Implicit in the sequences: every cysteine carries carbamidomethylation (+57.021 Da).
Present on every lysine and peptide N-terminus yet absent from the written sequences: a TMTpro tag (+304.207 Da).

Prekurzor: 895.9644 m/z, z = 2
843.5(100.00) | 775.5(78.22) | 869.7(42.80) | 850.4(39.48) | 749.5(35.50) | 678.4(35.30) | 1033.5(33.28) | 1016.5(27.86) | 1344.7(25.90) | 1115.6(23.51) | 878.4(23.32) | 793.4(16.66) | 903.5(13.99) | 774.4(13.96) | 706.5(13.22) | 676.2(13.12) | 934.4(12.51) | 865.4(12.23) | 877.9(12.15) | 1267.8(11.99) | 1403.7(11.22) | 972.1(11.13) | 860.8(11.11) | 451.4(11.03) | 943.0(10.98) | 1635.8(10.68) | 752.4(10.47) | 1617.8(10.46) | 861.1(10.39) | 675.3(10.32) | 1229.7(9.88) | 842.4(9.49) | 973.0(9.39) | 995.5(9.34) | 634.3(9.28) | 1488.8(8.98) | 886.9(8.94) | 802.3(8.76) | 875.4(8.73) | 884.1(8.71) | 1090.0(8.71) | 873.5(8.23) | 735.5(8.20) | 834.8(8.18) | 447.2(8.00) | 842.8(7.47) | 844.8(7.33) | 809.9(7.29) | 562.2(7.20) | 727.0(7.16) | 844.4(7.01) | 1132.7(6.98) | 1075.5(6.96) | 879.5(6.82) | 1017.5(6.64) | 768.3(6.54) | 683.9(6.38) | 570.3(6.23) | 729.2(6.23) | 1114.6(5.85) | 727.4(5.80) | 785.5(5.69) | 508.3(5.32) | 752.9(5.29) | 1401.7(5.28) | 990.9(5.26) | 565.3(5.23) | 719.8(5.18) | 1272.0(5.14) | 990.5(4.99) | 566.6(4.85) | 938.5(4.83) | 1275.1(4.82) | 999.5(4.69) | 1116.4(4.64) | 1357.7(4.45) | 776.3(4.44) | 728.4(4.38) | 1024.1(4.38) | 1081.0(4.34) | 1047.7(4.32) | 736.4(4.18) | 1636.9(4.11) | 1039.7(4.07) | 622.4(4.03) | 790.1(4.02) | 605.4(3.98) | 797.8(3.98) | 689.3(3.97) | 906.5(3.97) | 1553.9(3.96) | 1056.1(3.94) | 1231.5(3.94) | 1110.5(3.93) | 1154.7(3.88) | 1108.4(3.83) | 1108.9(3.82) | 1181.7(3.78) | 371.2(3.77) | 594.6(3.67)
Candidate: EQLVELVNDGSFH
Estimated probability: 0.99
Other candidates: -
Formula: C73[13C]7H124N18[15N]2O26
Calculated monoisotopic mass: 1789.9171 Da
Precursor mass error: -1.6 ppm
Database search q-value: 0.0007
Protein's organism: Streptomyces formicae
Precursor neutral mass: 1789.914 Da
Cleavage: one end was not made by the enzyme
Ion assignments:
447.2,y4
675.3,b3
676.2,y6
774.4,b4
775.5,y7
776.3,y7 13C
875.4,a5
886.9,prec-18(2+)
903.5,b5
1016.5,b6
1115.6,b7
1229.7,b8
1344.7,b9
1357.7,y12
1401.7,b10
1488.8,b11
1617.8,b12-18
1635.8,b12
1636.9,b12 13C

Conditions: This sample is of Streptomyces formicae origin. Recorded for this sample: material: whole-cell biomass; medium: SFM agar; time: 5 days growth. Cleavage enzyme: trypsin. Data were collected with CID fragmentation on Orbitrap Eclipse. Fragment masses are of low resolution, good to about 0.5 m/z.